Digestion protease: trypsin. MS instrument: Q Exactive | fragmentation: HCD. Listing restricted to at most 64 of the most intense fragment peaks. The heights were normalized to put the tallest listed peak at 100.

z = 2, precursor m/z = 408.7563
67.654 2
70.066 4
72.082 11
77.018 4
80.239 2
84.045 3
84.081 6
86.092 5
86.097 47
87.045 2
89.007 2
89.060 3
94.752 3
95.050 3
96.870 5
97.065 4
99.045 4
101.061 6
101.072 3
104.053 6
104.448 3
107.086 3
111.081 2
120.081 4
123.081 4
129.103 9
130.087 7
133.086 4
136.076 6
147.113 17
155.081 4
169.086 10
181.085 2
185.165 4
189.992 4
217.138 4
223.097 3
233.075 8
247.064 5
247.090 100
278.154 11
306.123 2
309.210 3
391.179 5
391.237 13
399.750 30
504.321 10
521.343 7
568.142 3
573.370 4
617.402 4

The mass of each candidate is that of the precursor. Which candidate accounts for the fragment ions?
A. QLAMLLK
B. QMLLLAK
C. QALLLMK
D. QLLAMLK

It is C, QALLLMK.

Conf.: confident, 99%
Explained peaks:
| m/z | ion |
|---|---|
| 84.045 | Q-NH3 immonium |
| 84.081 | K-NH3 immonium |
| 86.097 | L/I immonium |
| 101.072 | a1 |
| 104.053 | M immonium |
| 129.103 | y1-H2O |
| 130.087 | y1-NH3 |
| 147.113 | y1 |
| 278.154 | y2 |
| 309.210 | y5^2+ |
| 391.237 | y3 |
| 399.750 | precursor-H2O^2+ |
| 504.321 | y4 |
| 521.343 | b5-H2O |
| 617.402 | y5 |